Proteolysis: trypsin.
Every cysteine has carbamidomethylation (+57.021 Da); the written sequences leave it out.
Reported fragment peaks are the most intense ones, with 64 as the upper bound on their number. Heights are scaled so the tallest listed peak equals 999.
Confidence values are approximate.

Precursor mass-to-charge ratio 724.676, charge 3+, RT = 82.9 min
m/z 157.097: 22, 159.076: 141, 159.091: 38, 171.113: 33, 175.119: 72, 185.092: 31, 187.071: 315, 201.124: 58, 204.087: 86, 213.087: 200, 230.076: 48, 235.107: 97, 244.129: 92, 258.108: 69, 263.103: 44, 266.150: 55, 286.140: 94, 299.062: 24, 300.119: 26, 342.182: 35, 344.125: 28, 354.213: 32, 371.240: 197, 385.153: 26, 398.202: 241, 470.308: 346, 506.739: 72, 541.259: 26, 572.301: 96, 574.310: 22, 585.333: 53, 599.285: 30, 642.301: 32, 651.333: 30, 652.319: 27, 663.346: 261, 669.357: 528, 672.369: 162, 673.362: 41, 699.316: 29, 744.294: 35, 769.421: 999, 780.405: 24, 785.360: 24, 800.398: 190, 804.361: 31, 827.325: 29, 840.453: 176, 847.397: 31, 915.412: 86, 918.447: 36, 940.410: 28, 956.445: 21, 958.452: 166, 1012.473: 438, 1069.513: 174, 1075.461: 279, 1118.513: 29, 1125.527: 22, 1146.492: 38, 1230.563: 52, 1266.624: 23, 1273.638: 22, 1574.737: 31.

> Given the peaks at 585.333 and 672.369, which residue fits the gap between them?
Measured gap 87.036 versus residue mass 87.032: a match to serine (S).

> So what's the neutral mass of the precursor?
Taking the proton mass 1.00728 off the m/z and then multiplying by 3 gives 2171.006 Da.

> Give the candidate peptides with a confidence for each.
DAAPPFWNGFGGDAPSDVPVR
Est. probability: 0.99
Could also be: none in contention

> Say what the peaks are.
internal PS-CO (157.097) | a(2) (159.076) | Imm-W (159.091) | y(1) (175.119) | internal PS (185.092) | b(2) (187.071) | internal GGD (230.076) | b(3) (258.108) | internal APP (266.150) | internal PSD (300.119) | internal PPF (342.182) | y(3)-NH3 (354.213) | y(3) (371.240) | y(4) (470.308) | y(5) (585.333) | b(6) (599.285) | internal PPFWN (642.301) | y(6) (672.369) | y(7) (769.421) | b(7) (785.360) | y(8) (840.453) | y(11) (1069.513)

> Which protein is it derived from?
cAMP-dependent protein kinase regulatory subunit (SMACR_03233, A0A8S9A2G6), residues 52 to 72.

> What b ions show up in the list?
b2, b3, b6 and b7.

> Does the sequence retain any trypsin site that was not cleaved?
None were missed.